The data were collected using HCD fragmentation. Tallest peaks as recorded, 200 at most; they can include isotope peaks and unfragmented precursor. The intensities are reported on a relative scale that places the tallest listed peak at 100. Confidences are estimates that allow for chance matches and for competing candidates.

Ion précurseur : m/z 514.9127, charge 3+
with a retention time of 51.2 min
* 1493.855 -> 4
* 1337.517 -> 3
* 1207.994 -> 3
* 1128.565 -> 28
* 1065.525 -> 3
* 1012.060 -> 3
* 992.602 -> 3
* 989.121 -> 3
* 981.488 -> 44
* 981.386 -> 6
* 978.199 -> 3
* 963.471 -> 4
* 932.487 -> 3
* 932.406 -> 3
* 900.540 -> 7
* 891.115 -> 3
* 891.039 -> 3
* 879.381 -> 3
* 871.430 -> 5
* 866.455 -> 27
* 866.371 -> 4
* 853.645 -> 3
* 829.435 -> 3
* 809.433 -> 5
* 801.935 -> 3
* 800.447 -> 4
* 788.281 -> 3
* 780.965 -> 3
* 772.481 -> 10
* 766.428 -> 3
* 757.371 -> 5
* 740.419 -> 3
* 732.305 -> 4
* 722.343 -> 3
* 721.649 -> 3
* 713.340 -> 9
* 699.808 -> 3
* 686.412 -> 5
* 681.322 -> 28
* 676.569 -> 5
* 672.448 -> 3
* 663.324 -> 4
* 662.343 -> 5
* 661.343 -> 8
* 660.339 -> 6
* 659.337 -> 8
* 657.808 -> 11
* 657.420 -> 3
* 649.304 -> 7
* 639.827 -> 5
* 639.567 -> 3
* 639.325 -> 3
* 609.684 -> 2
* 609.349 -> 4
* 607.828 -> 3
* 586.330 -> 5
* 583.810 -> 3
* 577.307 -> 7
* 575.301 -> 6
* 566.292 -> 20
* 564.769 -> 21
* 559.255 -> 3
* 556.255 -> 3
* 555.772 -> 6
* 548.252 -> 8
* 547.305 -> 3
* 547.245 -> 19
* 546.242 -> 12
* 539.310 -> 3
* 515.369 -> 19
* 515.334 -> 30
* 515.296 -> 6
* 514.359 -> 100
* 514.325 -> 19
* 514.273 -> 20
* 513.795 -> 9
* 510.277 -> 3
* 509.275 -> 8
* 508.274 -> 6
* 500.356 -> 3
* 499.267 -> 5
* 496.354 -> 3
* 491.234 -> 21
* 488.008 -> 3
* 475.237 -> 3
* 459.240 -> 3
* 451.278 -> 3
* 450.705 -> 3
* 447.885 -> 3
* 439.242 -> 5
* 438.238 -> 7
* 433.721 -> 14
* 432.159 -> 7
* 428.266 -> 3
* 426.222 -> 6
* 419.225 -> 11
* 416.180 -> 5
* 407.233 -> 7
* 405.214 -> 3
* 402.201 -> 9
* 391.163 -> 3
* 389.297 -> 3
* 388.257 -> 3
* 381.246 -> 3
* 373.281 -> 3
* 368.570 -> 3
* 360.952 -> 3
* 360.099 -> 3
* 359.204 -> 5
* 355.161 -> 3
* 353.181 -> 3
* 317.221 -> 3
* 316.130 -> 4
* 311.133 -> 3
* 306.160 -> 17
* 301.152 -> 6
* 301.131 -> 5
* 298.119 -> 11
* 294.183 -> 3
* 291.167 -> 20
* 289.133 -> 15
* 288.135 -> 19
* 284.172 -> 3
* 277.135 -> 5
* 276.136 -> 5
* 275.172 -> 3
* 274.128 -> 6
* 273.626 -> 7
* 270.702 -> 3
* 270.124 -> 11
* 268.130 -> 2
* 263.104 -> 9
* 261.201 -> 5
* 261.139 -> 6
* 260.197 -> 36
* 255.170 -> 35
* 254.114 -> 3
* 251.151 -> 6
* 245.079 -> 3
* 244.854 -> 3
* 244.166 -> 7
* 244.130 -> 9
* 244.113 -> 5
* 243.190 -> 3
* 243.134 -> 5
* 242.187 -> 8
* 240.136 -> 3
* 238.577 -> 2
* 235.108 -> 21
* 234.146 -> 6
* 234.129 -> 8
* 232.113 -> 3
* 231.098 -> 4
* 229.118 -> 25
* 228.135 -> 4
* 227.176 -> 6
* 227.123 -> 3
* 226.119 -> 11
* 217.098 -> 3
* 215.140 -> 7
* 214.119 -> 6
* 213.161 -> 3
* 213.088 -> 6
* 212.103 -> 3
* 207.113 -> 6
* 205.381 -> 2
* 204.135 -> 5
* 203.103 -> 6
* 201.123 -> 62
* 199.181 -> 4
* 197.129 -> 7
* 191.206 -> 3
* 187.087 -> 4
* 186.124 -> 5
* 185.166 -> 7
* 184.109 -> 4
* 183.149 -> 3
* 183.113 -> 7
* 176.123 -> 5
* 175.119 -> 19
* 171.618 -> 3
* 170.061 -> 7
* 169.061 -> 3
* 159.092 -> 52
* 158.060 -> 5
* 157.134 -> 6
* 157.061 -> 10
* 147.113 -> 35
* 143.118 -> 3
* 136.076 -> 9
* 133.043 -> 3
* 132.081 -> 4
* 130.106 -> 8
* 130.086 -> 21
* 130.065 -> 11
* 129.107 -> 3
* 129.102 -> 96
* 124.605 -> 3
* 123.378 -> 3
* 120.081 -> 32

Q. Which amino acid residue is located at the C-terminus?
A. Lysine, symbol K.

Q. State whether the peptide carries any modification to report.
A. No modification to report.

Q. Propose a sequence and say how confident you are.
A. VEWFDGKDFQGSK
Confidence: almost certain, 99%

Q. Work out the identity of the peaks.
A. 120.081 F immonium, 129.102 y1-18, 130.086 y1-17, 147.113 y1, 159.092 W immonium, 201.123 a2, 229.118 b2, 234.146 y2, 291.167 y3, 301.152 internal-DGK, 391.163 internal-DFQ, 402.201 y4-17, 405.214 y7^2+, 416.180 internal-DGKD, 419.225 y4, 433.721 y8^2+, 491.234 y9^2+, 556.255 y10-17^2+, 564.769 y10^2+, 566.292 y5, 657.808 y11^2+, 681.322 y6

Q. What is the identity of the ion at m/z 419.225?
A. m/z: 419.225 | Ion: y4 | Description: the last 4 residues (QGSK), charge 1+

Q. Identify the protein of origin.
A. RNA-binding protein EWS (EWSR1, Q01844), residues 427 to 439.